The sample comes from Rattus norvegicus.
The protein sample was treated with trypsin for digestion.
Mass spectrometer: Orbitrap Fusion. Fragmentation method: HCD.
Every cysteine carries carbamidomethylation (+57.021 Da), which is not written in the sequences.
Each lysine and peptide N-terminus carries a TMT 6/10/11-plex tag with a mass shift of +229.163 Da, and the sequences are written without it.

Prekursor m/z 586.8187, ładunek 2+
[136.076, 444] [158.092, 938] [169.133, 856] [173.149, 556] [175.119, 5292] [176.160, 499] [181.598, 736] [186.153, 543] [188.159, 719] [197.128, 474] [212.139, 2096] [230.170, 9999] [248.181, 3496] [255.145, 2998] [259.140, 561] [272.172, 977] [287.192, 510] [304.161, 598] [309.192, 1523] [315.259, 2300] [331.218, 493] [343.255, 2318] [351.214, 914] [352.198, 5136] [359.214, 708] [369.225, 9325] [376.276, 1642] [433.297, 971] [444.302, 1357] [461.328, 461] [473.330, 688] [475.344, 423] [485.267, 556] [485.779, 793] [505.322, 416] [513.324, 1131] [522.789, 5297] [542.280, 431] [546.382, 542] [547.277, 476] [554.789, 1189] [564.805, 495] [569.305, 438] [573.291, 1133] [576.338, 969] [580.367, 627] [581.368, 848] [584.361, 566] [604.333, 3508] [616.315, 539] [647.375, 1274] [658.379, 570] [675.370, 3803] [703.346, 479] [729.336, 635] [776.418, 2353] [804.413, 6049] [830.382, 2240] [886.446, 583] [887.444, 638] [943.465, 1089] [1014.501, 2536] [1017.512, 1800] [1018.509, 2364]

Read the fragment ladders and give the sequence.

The precursor sits at m/z 586.8187 with charge 2+, so the neutral mass is 1171.623 Da.

y series, read from the C-terminus, starting from water plus a proton (19.018):
y1 175.119: +156.101 = R
y2 272.172: +97.053 = P
y3 369.225: +97.053 = P
y5 569.305: +200.080 = a gap (could be A + E, in either order)
y6 729.336: +160.031 = C(+57.02)
y7 830.382: +101.046 = T
From: last y ion; to: whole peptide (MH+); difference: 342.25 = L/I with the terminal +229.16

b ladder from the N-terminus, baseline proton = 1.007:
b1 343.255: +342.248 = L/I with the terminal +229.16
b2 444.302: +101.047 = T
b3 604.333: +160.031 = C(+57.02)
b4 675.370: +71.037 = A
b5 804.413: +129.043 = E
Remaining mass between the last b ion and MH+ - H2O: 350.21 = residues left unassigned

This spectrum was matched to ITCAEPPR, which has a computed mass of 1171.622 Da. Note that the steps do not separate L from I.

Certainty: 99%
Interpreted peaks: {"158.092": "y1-17", "175.119": "y1", "230.170": "cleaved tag", "255.145": "y2-17", "272.172": "y2", "315.259": "a1", "343.255": "b1", "351.214": "y3-18", "352.198": "y3-17", "369.225": "y3", "444.302": "b2", "569.305": "y5", "576.338": "a3", "604.333": "b3", "647.375": "a4", "675.370": "b4", "729.336": "y6", "776.418": "a5", "804.413": "b5", "830.382": "y7"}